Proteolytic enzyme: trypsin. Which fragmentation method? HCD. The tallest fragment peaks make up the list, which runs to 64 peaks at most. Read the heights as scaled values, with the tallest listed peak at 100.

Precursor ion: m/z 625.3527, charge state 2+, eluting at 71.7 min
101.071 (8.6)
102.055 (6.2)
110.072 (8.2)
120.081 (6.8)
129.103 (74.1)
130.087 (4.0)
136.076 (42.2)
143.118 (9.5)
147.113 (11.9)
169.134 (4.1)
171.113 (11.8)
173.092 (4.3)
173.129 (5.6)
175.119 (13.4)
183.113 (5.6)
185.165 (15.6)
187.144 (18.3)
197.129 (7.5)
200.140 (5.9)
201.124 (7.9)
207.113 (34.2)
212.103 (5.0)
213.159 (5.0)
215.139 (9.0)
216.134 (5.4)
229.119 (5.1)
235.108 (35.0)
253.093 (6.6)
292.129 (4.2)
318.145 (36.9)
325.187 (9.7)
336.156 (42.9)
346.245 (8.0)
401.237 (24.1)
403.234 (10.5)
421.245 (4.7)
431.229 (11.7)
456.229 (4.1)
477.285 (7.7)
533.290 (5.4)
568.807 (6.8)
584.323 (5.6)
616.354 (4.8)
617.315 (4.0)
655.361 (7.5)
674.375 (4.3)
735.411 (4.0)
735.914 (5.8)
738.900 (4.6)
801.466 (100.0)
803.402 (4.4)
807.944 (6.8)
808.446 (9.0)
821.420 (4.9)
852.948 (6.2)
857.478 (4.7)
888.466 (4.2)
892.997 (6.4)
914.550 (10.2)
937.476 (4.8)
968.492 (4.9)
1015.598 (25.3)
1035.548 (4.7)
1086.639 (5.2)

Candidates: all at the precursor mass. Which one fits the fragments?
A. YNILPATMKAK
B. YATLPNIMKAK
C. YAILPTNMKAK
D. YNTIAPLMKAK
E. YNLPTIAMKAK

YATLPNIMKAK, labeled B.

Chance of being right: 99%
Annotated peaks:
801.466 y7
129.103 y1-18
336.156 b3
136.076 immonium Y
318.145 b3-18
235.108 b2
207.113 a2
1015.598 y9
401.237 y7(2+)
187.144 internal TL-28
147.113 y1
431.229 b4-18
914.550 y8
325.187 internal LPN
215.139 internal TL
346.245 y3
201.124 y2-17
477.285 y4
197.129 internal TL-18
655.361 internal PNIMKA
200.140 y2-18
584.323 internal PNIMK
1086.639 y10
212.103 internal PN
173.092 internal AT
456.229 internal PNIM
130.087 y1-17